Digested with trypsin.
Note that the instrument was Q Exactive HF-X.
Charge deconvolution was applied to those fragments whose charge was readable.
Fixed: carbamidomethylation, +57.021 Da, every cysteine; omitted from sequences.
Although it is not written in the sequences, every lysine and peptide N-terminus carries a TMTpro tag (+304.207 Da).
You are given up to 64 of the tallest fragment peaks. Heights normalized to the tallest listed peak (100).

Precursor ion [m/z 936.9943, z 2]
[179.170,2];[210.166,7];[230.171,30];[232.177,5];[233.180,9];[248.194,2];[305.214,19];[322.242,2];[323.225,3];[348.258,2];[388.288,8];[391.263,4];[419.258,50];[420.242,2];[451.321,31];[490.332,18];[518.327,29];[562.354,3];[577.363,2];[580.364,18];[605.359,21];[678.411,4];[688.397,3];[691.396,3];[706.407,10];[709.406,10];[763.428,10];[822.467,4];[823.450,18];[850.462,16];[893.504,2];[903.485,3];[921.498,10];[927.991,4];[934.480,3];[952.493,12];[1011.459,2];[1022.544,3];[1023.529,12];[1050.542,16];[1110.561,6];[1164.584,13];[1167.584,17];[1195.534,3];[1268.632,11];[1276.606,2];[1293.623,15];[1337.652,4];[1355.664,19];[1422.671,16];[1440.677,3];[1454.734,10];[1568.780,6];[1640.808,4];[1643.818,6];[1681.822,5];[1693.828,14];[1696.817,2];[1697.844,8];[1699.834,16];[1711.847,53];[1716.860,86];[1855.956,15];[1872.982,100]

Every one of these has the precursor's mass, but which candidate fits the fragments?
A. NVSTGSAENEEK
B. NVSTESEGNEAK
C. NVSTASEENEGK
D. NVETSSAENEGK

NVSTGSAENEEK (A). In terms of matched b and y ions, the counts are 22 for A, 11 for B, 10 for C and 6 for D.

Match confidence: 0.99
Fragment assignments: y1 +K 451.321; y2 +E 580.364; y3 +E 709.406; y4 +N 823.450; y5 +E 952.493; y6 +A 1023.529; y7 +S 1110.561; y8 +G 1167.584; y9 +T 1268.632; y10 +S 1355.664; y11 +V 1454.734; b1 +N 419.258; b2 +V 518.327; b3 +S 605.359; b4 +T 706.407; b5 +G 763.428; b6 +S 850.462; b7 +A 921.498; b8 +E 1050.542; b9 +N 1164.584; b10 +E 1293.623; b11 +E 1422.671; y2-H2O 562.354; y3-H2O 691.396; y5-H2O 934.480; y10-H2O 1337.652; b4-H2O 688.397; b7-H2O 903.485; b10-NH3 1276.606; a1 391.263; a2 490.332; a3 577.363; a4 678.411; a6 822.467; a7 893.504; a8 1022.544; precursor-H2O++ 927.991; precursor 1872.982; intact tag 305.214